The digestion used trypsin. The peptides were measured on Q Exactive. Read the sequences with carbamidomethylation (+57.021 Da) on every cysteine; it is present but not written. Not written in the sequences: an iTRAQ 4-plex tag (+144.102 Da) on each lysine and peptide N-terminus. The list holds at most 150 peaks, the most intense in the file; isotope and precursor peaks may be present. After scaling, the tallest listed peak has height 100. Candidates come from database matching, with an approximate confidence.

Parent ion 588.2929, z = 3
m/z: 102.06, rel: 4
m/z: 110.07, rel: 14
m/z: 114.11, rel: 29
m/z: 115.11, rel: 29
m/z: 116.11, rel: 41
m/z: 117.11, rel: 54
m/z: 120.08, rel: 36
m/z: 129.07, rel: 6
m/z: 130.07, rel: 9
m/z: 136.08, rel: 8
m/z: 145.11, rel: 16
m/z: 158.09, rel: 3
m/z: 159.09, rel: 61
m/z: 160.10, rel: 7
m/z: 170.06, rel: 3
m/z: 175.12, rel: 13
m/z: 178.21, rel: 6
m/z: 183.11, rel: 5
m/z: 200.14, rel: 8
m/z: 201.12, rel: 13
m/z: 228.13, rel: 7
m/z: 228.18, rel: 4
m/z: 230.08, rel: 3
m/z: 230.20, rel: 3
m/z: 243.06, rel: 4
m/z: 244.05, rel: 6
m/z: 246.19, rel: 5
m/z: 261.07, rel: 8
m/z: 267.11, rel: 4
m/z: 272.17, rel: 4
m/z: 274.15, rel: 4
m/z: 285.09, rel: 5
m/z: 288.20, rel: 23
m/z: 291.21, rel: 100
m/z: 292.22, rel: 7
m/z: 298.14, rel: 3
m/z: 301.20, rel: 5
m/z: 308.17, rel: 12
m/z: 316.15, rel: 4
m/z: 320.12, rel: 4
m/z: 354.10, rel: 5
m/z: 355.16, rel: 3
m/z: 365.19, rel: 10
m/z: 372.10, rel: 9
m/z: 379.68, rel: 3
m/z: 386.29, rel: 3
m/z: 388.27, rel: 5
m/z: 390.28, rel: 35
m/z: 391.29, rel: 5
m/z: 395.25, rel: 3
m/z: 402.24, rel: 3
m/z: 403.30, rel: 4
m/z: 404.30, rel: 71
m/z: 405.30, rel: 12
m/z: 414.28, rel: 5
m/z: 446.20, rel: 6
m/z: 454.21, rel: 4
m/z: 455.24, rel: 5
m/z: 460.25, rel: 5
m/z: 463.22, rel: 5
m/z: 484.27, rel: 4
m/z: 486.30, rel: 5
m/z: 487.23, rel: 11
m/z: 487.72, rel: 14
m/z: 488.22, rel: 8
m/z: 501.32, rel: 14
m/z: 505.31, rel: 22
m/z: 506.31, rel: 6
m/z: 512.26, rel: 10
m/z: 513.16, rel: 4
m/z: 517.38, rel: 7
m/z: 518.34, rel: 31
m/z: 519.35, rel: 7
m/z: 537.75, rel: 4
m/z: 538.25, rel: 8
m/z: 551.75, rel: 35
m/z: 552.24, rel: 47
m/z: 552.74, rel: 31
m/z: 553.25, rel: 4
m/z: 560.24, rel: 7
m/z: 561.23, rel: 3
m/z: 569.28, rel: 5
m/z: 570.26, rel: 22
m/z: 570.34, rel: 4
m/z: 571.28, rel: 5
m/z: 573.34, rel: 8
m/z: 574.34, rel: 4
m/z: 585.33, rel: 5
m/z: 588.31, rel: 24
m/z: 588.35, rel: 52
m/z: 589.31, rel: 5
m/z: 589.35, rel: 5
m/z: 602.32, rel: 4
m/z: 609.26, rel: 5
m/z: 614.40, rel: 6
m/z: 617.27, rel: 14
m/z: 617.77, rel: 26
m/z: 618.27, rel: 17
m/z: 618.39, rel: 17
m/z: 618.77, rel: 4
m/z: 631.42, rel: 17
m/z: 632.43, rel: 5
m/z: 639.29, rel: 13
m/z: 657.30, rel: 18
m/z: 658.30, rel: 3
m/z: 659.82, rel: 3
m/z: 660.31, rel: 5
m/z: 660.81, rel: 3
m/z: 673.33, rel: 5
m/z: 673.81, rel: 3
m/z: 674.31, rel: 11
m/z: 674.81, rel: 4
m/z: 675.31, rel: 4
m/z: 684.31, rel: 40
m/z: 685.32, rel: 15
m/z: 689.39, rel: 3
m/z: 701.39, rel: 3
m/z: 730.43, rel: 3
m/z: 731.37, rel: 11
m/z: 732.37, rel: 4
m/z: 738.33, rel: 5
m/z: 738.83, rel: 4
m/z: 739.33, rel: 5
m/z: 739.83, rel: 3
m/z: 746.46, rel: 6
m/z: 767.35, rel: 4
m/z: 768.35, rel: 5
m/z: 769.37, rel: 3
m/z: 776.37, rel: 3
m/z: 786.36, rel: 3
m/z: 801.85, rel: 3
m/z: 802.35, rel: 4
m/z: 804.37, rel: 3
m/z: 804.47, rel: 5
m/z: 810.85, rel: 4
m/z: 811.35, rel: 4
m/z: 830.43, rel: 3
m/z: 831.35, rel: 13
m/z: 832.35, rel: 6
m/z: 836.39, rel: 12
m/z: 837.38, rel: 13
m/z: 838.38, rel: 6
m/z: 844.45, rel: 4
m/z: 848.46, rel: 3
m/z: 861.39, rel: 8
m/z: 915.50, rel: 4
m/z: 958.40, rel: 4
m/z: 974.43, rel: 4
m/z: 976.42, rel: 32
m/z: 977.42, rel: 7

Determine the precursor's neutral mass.
Neutral mass: 1761.857 Da; formula: (m/z − 1.00728) × 3.

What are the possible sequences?
GYFGDM(ox)WDNILK
Assignment confidence: high

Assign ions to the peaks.
291.21 y1; 404.30 y2; 159.09 imm(W); 117.11 reporter ion; 116.11 reporter ion; 684.31 b5; 120.08 imm(F); 115.11 reporter ion; 114.11 reporter ion; 631.42 y4; 145.11 cleaved tag; 685.32 b5 M+1; 831.35 b6; 405.30 y2 M+1; 512.26 b3; 365.19 b2; 136.08 imm(Y); 292.22 y1 M+1; 517.38 y3; 160.10 imm(W) M+1; 746.46 y5; 614.40 y4-NH3; 832.35 b6 M+1; 632.43 y4 M+1; 569.28 b4; 320.12 internal FGD; 767.35 b6-CH4SO; 484.27 a3; 915.50 y6-NH3; 386.29 y2-H2O

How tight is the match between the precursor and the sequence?
We calculate m/z 588.2953, so the error is -4.0 ppm.

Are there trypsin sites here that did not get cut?
None were missed.

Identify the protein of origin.
Fatty-acid amide hydrolase 1 (Faah, O08914), residues 525 to 536.